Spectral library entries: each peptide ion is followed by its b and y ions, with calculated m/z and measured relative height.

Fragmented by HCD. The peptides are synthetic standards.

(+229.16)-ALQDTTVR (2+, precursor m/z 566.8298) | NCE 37
175.1190 96 y1
274.1874 11 y2
301.2073 35 b1
375.2350 4 y3
414.2914 23 b2
476.2827 100 y4
542.3500 20 b3
591.3097 7 y5
657.3769 96 b4
719.3682 14 y6
758.4246 21 b5
832.4523 26 y7
859.4723 47 b6
958.5406 18 b7

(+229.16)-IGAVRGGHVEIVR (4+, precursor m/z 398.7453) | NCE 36
175.1190 35 y1
274.1874 14 y2
326.5329 7 b8(3+)
343.2543 5 b1
363.7448 5 b5(2+)
376.7243 2 y6(2+)
387.2714 45 y3
392.2556 4 b6(2+)
400.2757 9 b2
402.5699 2 b10(3+)
420.7663 56 b7(2+)
471.3128 15 b3
489.2957 100 b8(2+)
516.3140 72 y4
538.8300 5 b9(2+)
570.3813 5 b4
603.3513 7 b10(2+)
615.3824 14 y5
625.3598 15 y12(2+)
840.5253 8 b7

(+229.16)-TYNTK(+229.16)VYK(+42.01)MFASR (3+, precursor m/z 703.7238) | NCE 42
175.1190 100 y1
262.1510 17 y2
331.2179 61 b1
333.1881 19 y3
480.2565 29 y4
494.2812 22 b2
533.8185 60 b5(2+)
583.3527 46 b6(2+)
608.3242 28 b3
611.2970 31 y5
664.8843 52 b7(2+)
709.3718 17 b4
749.9371 67 b8(2+)
781.4025 23 y6
808.4450 8 y11(2+)
815.4574 17 b9(2+)
889.9767 8 y12(2+)
944.4658 36 y7
968.0261 14 b12(2+)
1043.5343 27 y8

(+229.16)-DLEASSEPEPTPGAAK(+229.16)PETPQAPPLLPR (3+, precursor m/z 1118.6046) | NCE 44
175.1190 13 y1
272.1717 21 y2
345.1971 100 b1
385.2558 7 y3
458.2812 40 b2
587.3238 93 b3
595.3926 8 y5
658.3609 47 b4
692.4454 40 y6
745.3929 37 b5
763.4825 9 y7
832.4250 25 b6
891.5411 3 y8
936.5489 2 y16(2+)
961.4676 35 b7
988.5938 28 y9
1058.5204 5 b8
1089.6415 13 y10
1187.5630 9 b9
1218.6841 4 y11
1315.7368 39 y12
1672.9948 2 y13
1744.0319 1 y14
1872.0905 2 y16
1969.1432 3 y17

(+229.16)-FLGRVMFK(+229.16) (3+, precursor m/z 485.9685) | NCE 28
262.1757 10 y2(2+)
327.6960 8 y3(2+)
352.2263 77 b4(2+)
376.2757 67 y1
377.2386 21 b1
401.7605 10 b5(2+)
467.2807 8 b6(2+)
483.7914 8 y6(2+)
490.3227 23 b2
523.3442 100 y2
540.3335 27 y7(2+)
547.3442 15 b3
654.3846 56 y3
753.4531 40 y4

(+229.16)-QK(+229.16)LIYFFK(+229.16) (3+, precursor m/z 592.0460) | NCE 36
120.0811 7 immonium F
335.7099 1 y3(2+)
358.2470 37 b2(2+)
376.2757 37 y1
414.7890 93 b3(2+)
471.3311 100 b4(2+)
523.3442 44 y2
552.8627 50 b5(2+)
626.3969 28 b6(2+)
670.4125 45 y3
699.9311 10 b7(2+)
708.9546 24 y7(2+)
715.4867 4 b2
828.5707 9 b3
833.4759 75 y4
941.6548 10 b4
946.5599 25 y5
1059.6440 15 y6
1104.7181 7 b5
1251.7865 5 b6
1398.8550 2 b7